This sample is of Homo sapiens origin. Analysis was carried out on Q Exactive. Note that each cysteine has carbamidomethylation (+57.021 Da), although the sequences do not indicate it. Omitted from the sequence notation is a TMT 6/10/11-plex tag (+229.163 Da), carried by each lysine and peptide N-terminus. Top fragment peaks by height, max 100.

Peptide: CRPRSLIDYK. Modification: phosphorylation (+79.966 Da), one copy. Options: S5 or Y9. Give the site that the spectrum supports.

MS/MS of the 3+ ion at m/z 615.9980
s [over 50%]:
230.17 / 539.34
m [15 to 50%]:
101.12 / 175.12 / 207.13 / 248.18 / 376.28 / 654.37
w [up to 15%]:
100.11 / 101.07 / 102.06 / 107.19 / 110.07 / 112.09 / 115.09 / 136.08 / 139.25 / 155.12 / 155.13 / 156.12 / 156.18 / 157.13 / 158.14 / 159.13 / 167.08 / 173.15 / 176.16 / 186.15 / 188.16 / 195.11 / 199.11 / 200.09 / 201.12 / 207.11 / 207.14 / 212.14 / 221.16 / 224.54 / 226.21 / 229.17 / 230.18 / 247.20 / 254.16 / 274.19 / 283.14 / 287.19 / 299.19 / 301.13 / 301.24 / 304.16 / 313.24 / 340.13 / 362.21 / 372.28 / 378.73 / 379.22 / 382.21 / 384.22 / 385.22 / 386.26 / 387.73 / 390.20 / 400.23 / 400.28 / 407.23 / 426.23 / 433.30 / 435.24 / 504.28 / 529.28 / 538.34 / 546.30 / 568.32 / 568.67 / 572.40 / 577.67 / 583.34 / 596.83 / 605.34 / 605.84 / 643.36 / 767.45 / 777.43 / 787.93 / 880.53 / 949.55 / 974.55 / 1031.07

The observation of y2 at 539.34, y3 at 654.37 and y4 at 767.45 is consistent with S5 and inconsistent with Y9. The modification resides on S5; written in full, CRPRS(+79.97)LIDYK.

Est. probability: 0.99
Annotation: Imm-R-NH3 at 112.09; Imm-Y at 136.08; cleaved tag at 230.17; a1 at 362.21; y1 at 376.28; b1 at 390.20; b4^2 at 400.23; b2-NH3 at 529.28; y2 at 539.34; b2 at 546.30; precursor-H3PO4^3 at 583.34; b8-H3PO4^2 at 605.34; b3 at 643.36; y3 at 654.37; y4 at 767.45; y5 at 880.53; y6-H3PO4 at 949.55